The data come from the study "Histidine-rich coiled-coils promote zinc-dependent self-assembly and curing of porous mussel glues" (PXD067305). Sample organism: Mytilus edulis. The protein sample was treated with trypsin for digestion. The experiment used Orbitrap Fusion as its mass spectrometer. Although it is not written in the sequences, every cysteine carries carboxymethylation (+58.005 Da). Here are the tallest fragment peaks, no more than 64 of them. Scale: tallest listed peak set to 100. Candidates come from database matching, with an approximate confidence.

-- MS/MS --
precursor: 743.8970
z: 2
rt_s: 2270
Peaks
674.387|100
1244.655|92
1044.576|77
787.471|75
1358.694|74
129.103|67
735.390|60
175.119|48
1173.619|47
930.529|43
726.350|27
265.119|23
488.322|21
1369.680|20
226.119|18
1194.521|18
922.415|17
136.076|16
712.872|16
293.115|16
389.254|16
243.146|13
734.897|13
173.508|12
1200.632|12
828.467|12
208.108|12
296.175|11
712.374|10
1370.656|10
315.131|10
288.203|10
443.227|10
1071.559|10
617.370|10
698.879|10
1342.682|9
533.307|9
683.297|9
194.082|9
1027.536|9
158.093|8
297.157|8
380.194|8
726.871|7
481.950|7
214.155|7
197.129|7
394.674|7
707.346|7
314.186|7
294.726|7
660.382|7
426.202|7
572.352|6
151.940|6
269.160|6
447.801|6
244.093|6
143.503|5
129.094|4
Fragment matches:
- 158.093: y1-NH3
- 175.119: y1
- 226.119: b2-NH3
- 243.146: b2
- 244.093: internal EN
- 296.175: b3-H2O
- 297.157: b3-NH3
- 314.186: b3
- 315.131: internal NAE
- 426.202: b4-NH3
- 443.227: b4
- 617.370: y5
- 674.387: y6
- 683.297: b6-NH3
- 734.897: p-H2O++
- 735.390: p-NH3++
- 787.471: y7
- 930.529: y8
- 1044.576: y9
- 1173.619: y10
- 1244.655: y11
- 1358.694: y12
Rank 1: KNAENE[+14.0157]LGE[+14.0157]VTVR - 75%; else KNAENE[+14.0157]LGEVTVR[+14.0157] - 10%
Same sequence; the site is what is uncertain.
Source protein: Paramyosin (MEDL_24660, A0A8S3RM96)
Observed mass: 1485.779 Da